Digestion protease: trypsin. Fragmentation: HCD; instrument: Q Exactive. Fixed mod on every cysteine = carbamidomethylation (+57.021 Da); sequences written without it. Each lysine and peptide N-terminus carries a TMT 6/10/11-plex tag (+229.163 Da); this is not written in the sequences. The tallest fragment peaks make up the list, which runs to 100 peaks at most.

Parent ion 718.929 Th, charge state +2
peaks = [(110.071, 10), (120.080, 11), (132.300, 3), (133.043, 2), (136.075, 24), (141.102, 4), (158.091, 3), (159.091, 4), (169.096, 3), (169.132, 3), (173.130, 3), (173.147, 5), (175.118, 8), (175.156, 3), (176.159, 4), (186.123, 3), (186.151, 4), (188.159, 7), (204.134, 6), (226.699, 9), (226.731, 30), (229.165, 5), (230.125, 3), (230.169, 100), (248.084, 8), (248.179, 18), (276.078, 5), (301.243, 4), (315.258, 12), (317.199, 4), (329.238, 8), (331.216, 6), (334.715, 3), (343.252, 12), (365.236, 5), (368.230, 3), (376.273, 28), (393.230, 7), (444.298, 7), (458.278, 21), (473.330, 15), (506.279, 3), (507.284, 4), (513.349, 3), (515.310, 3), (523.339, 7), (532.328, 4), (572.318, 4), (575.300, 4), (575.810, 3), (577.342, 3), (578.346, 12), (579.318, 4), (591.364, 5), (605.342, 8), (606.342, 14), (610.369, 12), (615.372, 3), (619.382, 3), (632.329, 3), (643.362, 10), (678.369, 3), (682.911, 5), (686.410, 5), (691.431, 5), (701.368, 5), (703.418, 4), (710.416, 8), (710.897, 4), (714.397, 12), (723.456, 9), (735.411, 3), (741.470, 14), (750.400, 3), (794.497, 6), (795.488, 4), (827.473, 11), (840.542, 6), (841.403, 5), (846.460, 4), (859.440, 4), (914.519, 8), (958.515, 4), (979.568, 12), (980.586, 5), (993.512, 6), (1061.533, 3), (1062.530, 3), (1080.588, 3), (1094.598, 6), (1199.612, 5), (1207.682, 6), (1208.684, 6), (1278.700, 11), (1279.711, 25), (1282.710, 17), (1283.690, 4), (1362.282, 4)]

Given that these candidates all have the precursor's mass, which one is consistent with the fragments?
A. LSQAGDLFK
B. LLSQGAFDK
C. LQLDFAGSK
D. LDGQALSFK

D - LDGQALSFK. Matching b and y ions: 6 for A, 3 for B, 5 for C and 14 for D.

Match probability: 99%
Fragment ions: 120.080 [imm(F)], 230.169 [whole tag], 315.258 [a1], 343.252 [b1], 376.273 [y1], 458.278 [b2], 515.310 [b3], 523.339 [y2], 610.369 [y3], 615.372 [a4], 643.362 [b4], 710.416 [precursor-NH3^2+], 714.397 [b5], 723.456 [y4], 794.497 [y5], 795.488 [y5 13C], 827.473 [b6], 914.519 [b7], 979.568 [y7], 980.586 [y7 13C], 1094.598 [y8]
Another precursor seems to contribute: TLFSGYYK/2 at m/z 718.92, with 444.298 [b2], 591.364 [b3], 735.411 [b5], 846.460 [y5], 993.512 [y6], 1061.533 [b7]